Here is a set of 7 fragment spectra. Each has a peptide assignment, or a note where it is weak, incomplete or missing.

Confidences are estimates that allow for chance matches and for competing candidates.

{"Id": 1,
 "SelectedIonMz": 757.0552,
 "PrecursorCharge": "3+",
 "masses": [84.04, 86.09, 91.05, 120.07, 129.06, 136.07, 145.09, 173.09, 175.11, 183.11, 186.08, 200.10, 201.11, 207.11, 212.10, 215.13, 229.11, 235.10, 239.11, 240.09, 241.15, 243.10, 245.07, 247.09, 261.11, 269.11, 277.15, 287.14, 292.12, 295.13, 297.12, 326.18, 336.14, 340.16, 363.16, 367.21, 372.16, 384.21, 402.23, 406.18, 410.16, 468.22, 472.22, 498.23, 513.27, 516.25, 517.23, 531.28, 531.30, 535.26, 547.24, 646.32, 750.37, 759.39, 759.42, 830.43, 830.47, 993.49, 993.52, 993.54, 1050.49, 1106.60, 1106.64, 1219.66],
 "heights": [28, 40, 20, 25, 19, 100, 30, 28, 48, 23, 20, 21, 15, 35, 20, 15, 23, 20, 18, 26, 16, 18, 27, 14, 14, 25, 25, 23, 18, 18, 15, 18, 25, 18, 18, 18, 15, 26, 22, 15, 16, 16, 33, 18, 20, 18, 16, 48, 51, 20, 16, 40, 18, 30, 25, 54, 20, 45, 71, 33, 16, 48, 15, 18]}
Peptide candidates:
  TAYAGATTGQQLLYALDEQVR | probable, 90%
Monoisotopic mass: 2268.1386 Da; Explained intensity: 23%; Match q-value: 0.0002; From protein: Succinate dehydrogenase flavoprotein subunit (sdhA, P08065); Observed mass: 2268.144 Da; Order taken from the database: T1-A6, T7-Q11, E18-R21
Marked peaks: 287.14 int TGQ | 513.27 y4-H2O | 517.23 b6-H2O | 531.30 y4 | 535.26 b6 | 646.32 y5 | 759.39 y6 | 830.43 y7 | 993.49 y8 | 1050.49 b11 | 1106.60 y9 | 1219.66 y10

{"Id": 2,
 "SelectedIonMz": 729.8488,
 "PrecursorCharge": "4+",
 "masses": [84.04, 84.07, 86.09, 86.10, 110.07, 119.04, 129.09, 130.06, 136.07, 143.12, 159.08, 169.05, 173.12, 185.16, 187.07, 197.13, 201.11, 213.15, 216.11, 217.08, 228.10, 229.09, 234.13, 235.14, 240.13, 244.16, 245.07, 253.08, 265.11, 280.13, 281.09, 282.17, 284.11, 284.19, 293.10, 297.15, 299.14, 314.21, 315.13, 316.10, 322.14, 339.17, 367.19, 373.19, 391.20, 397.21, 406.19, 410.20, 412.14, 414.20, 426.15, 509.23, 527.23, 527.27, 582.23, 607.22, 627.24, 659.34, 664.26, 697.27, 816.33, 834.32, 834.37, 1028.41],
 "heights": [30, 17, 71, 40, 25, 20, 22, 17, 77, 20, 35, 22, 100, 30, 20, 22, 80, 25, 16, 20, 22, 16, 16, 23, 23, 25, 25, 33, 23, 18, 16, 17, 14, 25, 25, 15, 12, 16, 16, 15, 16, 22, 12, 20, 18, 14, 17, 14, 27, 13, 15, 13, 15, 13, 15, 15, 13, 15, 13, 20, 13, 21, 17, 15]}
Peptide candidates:
  SILVAVYELNADEVC[Carbamidomethyl]VIGHHDC[Carbamidomethyl]GMSK | outside chance, 30%
  SLLVAVYELNADEVC[Carbamidomethyl]VIGHHDC[Carbamidomethyl]GMSK | outside chance, 30%
Observed mass: 2915.366 Da
Marked peaks (top candidate): 86.10 immonium L/I | 314.21 b3 | 582.23 y5 | 697.27 y6 | 834.32 y7 | 1028.41 y9

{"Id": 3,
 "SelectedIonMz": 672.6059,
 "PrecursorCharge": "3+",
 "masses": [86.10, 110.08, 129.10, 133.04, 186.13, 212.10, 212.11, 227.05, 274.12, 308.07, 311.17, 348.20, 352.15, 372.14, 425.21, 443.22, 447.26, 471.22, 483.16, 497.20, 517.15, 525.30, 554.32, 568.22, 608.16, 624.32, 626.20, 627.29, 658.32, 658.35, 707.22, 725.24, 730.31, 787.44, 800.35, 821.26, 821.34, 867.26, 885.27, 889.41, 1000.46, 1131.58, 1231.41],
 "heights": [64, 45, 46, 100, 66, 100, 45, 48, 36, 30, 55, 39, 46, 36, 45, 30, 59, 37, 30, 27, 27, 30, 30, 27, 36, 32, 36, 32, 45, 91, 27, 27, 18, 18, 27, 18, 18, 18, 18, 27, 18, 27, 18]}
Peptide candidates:
  C[Carbamidomethyl]M[Oxidation]TC[Carbamidomethyl]GVC[Carbamidomethyl]LEAC[Carbamidomethyl]PNVNSK | probable, 90%
Monoisotopic mass: 2014.8039 Da; Explained intensity: 38%; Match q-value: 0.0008; From protein: Succinate dehydrogenase iron-sulfur subunit (sdhB, P08066); Observed mass: 2014.796 Da; Order taken from the database: C1-M2, T3-V6, L8-E9, A10-C11, P12-N13, V14-K17
Marked peaks: 86.10 immonium L/I | 129.10 y1-H2O | 133.04 a1 | 308.07 b2 | 311.17 int PNV | 425.21 int PNVN | 447.26 y4 | 608.16 b5-H2O | 658.35 y6 | 725.24 b6 | 867.26 b7-H2O | 885.27 b7 | 889.41 y8 | 1000.46 y9-H2O

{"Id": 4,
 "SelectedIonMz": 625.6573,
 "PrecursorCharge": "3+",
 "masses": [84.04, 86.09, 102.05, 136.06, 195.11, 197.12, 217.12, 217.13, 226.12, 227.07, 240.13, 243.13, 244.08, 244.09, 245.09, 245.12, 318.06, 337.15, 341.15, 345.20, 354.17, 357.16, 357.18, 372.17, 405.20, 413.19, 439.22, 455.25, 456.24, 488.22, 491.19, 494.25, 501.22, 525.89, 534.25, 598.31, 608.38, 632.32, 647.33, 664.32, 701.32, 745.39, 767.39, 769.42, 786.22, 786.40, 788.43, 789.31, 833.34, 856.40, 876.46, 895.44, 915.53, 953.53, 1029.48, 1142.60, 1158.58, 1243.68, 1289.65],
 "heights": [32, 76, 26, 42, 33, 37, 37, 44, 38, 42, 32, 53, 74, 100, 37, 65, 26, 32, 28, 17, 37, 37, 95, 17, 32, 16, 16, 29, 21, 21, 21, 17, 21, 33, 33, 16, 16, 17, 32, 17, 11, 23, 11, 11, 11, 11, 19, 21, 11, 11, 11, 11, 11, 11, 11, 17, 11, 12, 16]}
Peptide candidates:
  DQLVPFMEGLLNKEEI | probable, 90%
Monoisotopic mass: 1873.9496 Da; Explained intensity: 23%; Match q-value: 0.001; Observed mass: 1873.950 Da; Order taken from the database: D1-Q2, P5-E8, G9-L11, N12-I16
Marked peaks: 227.07 b2-NH3 | 243.13 y2-H2O | 244.09 b2 | 357.18 b3 | 372.17 y3-H2O | 439.22 b4-NH3 | 456.24 b4 | 632.32 y5 | 915.53 y8 | 1158.58 y10-NH3

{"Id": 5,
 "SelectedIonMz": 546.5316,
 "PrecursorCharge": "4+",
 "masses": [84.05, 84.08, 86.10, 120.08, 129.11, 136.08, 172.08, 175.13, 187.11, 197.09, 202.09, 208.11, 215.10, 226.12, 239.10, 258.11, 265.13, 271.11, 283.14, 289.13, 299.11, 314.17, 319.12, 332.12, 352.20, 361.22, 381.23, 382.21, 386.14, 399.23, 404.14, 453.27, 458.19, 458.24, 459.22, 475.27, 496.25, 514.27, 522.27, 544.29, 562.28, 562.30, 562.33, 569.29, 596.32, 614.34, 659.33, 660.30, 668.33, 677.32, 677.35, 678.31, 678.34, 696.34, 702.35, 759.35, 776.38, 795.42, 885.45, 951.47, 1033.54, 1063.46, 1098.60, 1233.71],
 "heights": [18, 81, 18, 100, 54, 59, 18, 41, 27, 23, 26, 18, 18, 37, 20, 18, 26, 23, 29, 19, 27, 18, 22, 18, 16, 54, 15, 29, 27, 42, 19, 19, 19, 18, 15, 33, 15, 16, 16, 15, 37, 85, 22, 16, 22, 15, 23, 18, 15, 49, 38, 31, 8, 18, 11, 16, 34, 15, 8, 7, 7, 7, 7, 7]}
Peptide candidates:
  GNKVDVVKGEAYFVDSNSVR | probable, 90%
Monoisotopic mass: 2182.1018 Da; Explained intensity: 42%; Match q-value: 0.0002; From protein: Dihydrolipoyl dehydrogenase (pdhD, P21880); Observed mass: 2182.097 Da; Order taken from the database: G1-V4, V6-F13, S18-R20
Marked peaks: 120.08 immonium F | 136.08 immonium Y | 258.11 int GEA | 283.14 b3-NH3 | 314.17 int VDV | 361.22 y3 | 381.23 b4-H2O | 382.21 b4-NH3 | 399.23 b4 | 404.14 int DSNS | 458.24 y4-NH3 | 475.27 y4 | 496.25 b5-H2O | 514.27 b5 | 544.29 y5-H2O | 562.30 y5 | 660.30 y6-NH3 | 677.32 y6 | 759.35 y7-NH3 | 776.38 y7

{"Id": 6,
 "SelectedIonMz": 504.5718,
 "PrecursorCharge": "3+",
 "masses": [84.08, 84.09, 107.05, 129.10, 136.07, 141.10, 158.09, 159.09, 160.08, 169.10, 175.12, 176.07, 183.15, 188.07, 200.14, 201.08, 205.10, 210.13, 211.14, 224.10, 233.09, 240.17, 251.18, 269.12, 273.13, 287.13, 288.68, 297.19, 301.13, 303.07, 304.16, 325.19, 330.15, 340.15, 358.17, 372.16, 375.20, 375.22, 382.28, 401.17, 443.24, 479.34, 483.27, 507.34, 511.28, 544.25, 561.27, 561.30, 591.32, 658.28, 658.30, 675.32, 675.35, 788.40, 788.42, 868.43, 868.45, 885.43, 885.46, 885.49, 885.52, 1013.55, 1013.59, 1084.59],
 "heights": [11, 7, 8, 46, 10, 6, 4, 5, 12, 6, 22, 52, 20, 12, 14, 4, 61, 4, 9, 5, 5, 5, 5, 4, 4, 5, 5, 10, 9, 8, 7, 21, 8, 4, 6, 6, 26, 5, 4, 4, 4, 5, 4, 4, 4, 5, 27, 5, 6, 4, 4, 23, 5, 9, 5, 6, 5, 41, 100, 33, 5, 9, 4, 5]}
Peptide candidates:
  S[Phospho]YPAKPINWAER | probable, 95%
Monoisotopic mass: 1510.6970 Da; Explained intensity: 44%; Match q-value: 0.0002; From protein: Uncharacterized protein YpoC (ypoC, P39789); Observed mass: 1510.694 Da; Order taken from the database: S1-Y2
Marked peaks: 84.08 immonium K-NH3 | 136.07 immonium Y | 158.09 y1-NH3 | 175.12 y1 | 233.09 b2-H3PO4 | 287.13 y2-NH3 | 297.19 int PAK | 303.07 a2 | 304.16 y2 | 325.19 int PIN | 330.15 b3-H3PO4 | 358.17 y3-NH3 | 372.16 int NWA | 375.20 y3 | 443.24 y7^2+ | 544.25 y4-NH3 | 561.27 y4 | 591.32 y10^2+ | 658.30 y5-NH3 | 675.32 y5 | 788.40 y6 | 868.43 y7-NH3 | 885.46 y7 | 1013.55 y8 | 1084.59 y9

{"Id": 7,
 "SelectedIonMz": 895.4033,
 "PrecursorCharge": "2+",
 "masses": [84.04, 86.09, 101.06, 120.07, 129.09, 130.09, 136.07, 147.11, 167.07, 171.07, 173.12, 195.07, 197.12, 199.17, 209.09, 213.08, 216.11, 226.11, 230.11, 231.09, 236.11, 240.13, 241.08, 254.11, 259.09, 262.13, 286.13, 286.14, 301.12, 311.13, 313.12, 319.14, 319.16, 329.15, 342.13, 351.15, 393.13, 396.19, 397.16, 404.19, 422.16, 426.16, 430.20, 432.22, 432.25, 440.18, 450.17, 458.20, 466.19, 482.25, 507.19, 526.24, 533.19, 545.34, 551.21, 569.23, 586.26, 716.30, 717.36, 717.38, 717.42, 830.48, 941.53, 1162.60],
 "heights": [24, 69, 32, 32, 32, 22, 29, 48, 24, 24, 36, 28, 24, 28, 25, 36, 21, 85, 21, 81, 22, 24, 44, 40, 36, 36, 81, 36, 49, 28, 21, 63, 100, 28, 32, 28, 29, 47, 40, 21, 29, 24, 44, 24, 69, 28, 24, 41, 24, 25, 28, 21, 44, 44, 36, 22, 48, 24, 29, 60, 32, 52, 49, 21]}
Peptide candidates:
  EETS[Phospho]TGFQLGDLIGDK | uncertain, 40%
  EET[Phospho]STGFQLGDLIGDK | outside chance, 35%
  EETST[Phospho]GFQLGDLIGDK | outside chance, 15%
From protein: Small ribosomal subunit protein bS1 homolog (ypfD, P38494); Observed mass: 1788.792 Da
Marked peaks (top candidate): 86.09 immonium L/I | 130.09 y1-NH3 | 241.08 b2-H2O | 319.16 y3 | 342.13 b3-H2O | 432.25 y4 | 545.34 y5 | 717.36 y14-H3PO4^2+ | 717.38 y7 | 1162.60 y11

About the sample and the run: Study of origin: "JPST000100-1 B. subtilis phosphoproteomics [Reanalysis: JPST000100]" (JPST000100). The sample material stems from Bacillus subtilis. The protease here was trypsin. Data were collected on TripleTOF 5600.